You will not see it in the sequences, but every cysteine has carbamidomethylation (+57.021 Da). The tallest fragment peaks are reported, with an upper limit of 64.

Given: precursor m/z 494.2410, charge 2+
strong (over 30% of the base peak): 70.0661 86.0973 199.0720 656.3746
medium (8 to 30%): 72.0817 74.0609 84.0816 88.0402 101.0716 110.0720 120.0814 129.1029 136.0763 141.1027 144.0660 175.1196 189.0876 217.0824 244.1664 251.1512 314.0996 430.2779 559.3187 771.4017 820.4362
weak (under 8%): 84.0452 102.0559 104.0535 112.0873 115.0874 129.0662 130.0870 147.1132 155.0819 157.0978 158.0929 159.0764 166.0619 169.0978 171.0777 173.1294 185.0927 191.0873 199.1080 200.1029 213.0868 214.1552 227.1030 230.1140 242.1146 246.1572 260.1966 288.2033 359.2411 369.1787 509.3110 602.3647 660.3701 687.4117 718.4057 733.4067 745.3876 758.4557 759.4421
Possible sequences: {"DTDPEAAIR": "very high"}
Precursor mass error: +0.6 ppm
Explained intensity: 58%
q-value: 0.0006
Protein: Glutamate synthase (NADPH) large chain (gltB1, A0ABY3ZAX9)
Taxon: Streptomyces rimosus
Measured neutral mass: 986.467 Da
Order not shown by the fragments: D1-T2
Identified fragments: y1 175.1196, y2 288.2033, y3 359.2411, y4 430.2779, y5 559.3187, y6 656.3746, y7 771.4017, b2 217.0824, y1-NH3 158.0929, b2-H2O 199.0720, b3-H2O 314.0996, a1 88.0402, a2 189.0876, int DP-CO 185.0927, int PE-CO 199.1080, int DP 213.0868, int PE 227.1030, int PEAA 369.1787, imm(P) 70.0661, imm(T) 74.0609, imm(E-H2O) 84.0452, imm(L/I) 86.0973, imm(E) 102.0559, imm(R-NH3) 112.0873

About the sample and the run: The sample under study is from Streptomyces rimosus subsp. rimosus. Recorded for this sample: material: cells. The peptides come from proteins digested with trypsin. The measurements were made on Q Exactive HF. Fragments with a clear isotope pattern were recalculated as singly charged ions.